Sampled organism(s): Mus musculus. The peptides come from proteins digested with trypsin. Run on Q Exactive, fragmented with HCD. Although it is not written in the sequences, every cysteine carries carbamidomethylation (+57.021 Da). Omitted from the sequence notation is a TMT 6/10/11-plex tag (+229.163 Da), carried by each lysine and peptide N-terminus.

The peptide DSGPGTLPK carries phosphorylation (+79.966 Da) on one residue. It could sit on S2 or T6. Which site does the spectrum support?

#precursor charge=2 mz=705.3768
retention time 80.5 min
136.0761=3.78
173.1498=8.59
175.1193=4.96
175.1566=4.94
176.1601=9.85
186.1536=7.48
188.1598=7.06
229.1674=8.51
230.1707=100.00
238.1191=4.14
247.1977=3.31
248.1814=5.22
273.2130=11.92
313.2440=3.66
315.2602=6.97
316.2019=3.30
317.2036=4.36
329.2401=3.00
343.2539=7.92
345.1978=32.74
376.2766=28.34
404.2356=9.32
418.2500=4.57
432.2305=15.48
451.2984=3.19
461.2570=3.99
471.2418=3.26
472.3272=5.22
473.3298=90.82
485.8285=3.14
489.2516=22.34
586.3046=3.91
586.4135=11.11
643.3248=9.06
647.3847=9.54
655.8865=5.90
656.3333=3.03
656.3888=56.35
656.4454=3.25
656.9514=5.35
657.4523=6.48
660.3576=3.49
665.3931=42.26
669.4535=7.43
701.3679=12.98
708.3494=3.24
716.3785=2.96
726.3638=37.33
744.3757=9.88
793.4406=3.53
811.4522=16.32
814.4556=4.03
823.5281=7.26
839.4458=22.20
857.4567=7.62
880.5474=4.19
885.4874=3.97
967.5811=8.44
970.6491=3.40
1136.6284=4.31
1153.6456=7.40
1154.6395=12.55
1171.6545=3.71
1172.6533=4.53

Assigned site T6: DSGPGT[+79.9663]LPK. A fit to b2+ at 432.2305, b3+ at 489.2516 and b5+ at 643.3248 is obtained with T6 and not with S2.

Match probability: 0.99
Identified fragments:
230.1707	cleaved tag
317.2036	a1+
345.1978	b1+
376.2766	y1+
404.2356	a2+
432.2305	b2+
461.2570	y6++
471.2418	b3-H2O+
473.3298	y2+
489.2516	b3+
586.3046	b4+
586.4135	y3+
643.3248	b5+
656.3888	precursor-H3PO4++
669.4535	y4-H3PO4+
726.3638	b6-H3PO4+
823.5281	y6-H3PO4+
839.4458	b7-H3PO4+
880.5474	y7-H3PO4+
967.5811	y8-H3PO4+